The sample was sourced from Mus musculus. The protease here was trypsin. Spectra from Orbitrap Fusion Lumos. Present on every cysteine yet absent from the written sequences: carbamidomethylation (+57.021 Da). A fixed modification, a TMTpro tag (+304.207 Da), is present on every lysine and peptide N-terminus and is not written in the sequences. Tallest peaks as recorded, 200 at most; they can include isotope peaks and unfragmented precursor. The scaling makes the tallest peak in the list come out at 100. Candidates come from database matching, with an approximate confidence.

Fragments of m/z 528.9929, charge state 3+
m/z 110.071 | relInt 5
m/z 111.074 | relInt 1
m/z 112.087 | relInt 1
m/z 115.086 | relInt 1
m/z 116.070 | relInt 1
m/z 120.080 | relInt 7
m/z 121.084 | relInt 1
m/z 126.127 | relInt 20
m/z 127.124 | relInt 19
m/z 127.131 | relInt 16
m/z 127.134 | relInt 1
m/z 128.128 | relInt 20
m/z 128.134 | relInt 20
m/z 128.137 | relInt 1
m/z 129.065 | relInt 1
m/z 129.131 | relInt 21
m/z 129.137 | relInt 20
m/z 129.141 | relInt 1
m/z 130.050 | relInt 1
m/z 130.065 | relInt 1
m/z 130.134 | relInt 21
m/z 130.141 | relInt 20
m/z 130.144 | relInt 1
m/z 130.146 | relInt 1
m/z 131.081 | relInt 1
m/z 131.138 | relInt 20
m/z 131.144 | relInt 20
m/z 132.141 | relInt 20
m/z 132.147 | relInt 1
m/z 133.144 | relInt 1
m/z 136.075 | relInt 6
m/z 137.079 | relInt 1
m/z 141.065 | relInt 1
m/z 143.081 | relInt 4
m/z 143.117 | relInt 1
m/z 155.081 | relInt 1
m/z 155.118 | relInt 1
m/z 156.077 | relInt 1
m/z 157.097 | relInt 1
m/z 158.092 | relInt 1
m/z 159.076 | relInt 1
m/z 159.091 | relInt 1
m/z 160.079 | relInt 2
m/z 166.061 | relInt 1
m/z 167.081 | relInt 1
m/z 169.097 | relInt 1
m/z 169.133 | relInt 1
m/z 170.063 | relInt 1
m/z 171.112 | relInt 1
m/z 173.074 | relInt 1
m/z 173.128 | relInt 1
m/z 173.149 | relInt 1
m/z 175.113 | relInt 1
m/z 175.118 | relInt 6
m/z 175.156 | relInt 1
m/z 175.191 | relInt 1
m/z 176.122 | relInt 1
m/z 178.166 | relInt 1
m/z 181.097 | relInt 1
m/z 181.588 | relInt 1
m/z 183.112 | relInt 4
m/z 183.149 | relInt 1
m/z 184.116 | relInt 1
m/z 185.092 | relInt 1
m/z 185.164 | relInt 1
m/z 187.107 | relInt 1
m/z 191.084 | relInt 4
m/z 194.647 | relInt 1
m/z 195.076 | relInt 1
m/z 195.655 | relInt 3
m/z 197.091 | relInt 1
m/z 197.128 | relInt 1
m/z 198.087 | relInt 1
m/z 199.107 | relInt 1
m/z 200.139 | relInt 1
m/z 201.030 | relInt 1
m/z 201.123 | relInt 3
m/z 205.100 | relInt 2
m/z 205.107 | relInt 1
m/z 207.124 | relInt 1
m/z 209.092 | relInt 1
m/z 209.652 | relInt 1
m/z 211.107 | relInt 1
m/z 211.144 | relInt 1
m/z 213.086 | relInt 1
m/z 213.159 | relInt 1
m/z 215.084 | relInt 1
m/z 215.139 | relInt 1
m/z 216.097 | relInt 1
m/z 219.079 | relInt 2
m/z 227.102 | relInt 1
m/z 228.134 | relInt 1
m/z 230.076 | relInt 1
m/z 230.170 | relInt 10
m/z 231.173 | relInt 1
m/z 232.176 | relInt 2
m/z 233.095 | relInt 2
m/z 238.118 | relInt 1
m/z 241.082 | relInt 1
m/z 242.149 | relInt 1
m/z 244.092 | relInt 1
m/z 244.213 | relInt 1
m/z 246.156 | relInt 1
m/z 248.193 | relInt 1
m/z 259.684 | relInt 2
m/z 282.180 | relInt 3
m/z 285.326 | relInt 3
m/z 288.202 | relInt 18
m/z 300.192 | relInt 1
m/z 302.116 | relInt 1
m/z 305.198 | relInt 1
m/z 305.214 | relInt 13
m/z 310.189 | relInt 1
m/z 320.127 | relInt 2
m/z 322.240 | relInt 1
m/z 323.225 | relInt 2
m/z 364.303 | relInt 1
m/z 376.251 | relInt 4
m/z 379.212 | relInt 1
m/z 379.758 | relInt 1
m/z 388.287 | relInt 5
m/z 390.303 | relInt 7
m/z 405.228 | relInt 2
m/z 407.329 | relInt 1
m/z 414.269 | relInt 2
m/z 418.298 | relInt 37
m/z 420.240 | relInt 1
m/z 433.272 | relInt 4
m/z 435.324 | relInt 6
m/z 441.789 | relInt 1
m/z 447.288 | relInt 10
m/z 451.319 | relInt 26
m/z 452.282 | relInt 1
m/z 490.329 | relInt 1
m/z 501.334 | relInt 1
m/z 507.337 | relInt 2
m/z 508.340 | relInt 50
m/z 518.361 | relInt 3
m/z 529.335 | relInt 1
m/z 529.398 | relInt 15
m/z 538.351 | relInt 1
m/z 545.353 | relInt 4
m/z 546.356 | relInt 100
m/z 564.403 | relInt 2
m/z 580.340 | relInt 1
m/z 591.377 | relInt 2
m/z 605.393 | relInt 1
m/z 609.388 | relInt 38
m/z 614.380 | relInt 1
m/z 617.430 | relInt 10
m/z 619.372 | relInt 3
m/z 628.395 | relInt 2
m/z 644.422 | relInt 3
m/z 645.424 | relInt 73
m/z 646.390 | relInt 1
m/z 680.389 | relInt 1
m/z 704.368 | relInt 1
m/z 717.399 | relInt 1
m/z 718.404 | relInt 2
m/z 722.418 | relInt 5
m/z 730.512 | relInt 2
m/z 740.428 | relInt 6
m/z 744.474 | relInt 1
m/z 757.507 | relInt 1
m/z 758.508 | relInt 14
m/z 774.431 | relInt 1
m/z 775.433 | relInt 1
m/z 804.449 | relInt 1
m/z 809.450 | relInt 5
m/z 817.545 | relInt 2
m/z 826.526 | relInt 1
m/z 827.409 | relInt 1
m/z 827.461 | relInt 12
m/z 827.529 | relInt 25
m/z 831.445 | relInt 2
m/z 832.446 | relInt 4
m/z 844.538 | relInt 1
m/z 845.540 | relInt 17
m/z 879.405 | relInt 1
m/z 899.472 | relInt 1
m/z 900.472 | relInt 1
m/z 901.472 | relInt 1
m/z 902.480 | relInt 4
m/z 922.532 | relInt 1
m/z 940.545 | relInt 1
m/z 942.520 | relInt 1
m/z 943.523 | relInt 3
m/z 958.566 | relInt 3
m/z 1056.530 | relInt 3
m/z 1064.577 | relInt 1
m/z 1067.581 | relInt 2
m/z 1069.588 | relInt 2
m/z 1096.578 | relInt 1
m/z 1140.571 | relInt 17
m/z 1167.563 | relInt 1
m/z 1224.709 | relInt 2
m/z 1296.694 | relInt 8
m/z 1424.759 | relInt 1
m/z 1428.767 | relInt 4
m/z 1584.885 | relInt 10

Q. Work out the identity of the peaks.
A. 126.127: reporter, 127.124: reporter, 127.131: reporter, 127.134: reporter, 128.128: reporter, 128.134: reporter, 128.137: reporter, 129.131: reporter, 129.137: reporter, 129.141: reporter, 130.134: reporter, 130.141: reporter, 130.144: reporter, 130.146: reporter, 131.081: int(TG-CO), 131.138: reporter, 131.144: reporter, 132.141: reporter, 132.147: reporter, 133.144: reporter, 141.065: int(TG-H2O), 159.076: int(TG), 173.128: int(LS-CO), 183.112: int(LS-H2O), 184.116: int(LS-H2O) isotope, 185.164: int(VL-CO), 191.084: int(SM-CO), 200.139: int(QV-CO), 201.123: int(LS), 205.100: int(MT-CO), 213.159: int(VL), 215.084: int(MT-H2O), 219.079: int(SM), 228.134: int(QV), 233.095: int(MT), 282.180: int(VLS-H2O), 300.192: int(VLS), 302.116: int(SMT-H2O), 305.198: y3++, 305.214: cleaved tag, 320.127: int(SMT), 390.303: a1, 405.228: y5-H2O++, 418.298: b1, 451.319: y1, 490.329: y2-H2O, 508.340: y2, 518.361: a2, 546.356: b2, 591.377: y3-H2O, 609.388: y3, 617.430: a3, 628.395: b3-NH3, 645.424: b3, 722.418: y4-H2O, 730.512: a4, 740.428: y4, 758.508: b4, 809.450: y5-H2O, 817.545: a5, 827.461: y5, 827.529: b5-H2O, 845.540: b5, 922.532: y6-H2O, 940.545: y6, 958.566: b6-H2O

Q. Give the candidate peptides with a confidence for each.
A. IQVLSMTGK (secure)

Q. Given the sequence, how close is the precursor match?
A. With a calculated m/z of 528.9928, the error comes to +0.2 ppm.

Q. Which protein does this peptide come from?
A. Mitochondrial ornithine transporter 1 (Slc25a15, Q9WVD5), residues 237 to 245.

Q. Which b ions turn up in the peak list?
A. b1, b2, b3, b4 and b5.

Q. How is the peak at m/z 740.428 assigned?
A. The ion at m/z 740.428 is y4, corresponding to the last 4 residues (MTGK), charge 1+.